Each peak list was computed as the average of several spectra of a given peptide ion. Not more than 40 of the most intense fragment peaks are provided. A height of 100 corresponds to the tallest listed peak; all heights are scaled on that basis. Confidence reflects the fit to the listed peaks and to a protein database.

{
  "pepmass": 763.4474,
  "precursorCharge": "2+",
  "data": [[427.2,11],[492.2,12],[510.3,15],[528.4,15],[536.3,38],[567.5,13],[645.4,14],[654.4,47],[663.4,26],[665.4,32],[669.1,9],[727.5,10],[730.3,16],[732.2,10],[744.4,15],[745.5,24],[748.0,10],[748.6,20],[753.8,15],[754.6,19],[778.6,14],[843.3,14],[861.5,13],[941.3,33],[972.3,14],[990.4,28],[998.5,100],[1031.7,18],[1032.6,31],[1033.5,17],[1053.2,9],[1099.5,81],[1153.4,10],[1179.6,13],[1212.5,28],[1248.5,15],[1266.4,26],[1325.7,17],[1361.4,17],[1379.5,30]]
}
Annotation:
y4 536.3
y5 +E 665.4
y6 +L 778.6
y7 +Y 941.3
y8 +G 998.5
y9 +T 1099.5
y10 +L 1212.5
y11 +L 1325.7
y11^2 663.4
b4 427.2
b5 +T 528.4
b8 +GYL 861.5
b9 +E 990.4
b10 +Y 1153.4
y11-H2O^2 654.4
b5-H2O 510.3
b7-H2O 730.3
b8-H2O 843.3
b11-H2O 1248.5
parent-H2O^2 754.6
Peptide candidates:
* SILLTGYLEYLLK (confidence 0.99)
Share of listed intensity explained: 64%; Cleavages seen: 9 of 12

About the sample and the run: The biological material was derived from Rattus norvegicus. Fragment ions were generated by CID. The fragment scans are low resolution (about ±0.5 m/z).